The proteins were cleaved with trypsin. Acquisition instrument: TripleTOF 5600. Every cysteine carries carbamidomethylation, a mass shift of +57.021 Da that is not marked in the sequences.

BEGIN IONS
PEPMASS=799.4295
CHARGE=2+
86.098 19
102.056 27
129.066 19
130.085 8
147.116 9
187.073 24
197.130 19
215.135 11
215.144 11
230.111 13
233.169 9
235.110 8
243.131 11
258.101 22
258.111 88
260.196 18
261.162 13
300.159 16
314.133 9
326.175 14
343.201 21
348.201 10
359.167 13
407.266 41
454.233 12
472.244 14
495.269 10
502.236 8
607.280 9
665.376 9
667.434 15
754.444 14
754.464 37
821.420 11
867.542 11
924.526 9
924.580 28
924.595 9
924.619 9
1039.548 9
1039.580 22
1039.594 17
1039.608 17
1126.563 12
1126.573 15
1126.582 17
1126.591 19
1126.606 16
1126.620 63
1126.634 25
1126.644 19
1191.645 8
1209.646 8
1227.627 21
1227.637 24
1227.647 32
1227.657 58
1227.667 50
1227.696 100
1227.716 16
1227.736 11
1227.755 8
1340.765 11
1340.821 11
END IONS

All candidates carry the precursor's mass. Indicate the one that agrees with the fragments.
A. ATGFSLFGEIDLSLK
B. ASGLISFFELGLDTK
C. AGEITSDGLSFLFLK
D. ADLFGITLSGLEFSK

C fits best. Ion types: b and y; matched: 2 for A, 0 for B, 11 for C and 2 for D.

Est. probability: 99%
Assigned peaks: 86.10 = imm(L/I), 102.06 = imm(E), 129.07 = b2, 130.09 = y1-NH3, 230.11 = a3, 258.11 = b3, 260.20 = y2, 407.27 = y3, 454.23 = b5-H2O, 472.24 = b5, 754.44 = y6, 867.54 = y7, 1039.58 = y9, 1126.62 = y10, 1209.65 = y11-H2O, 1227.67 = y11, 1340.77 = y12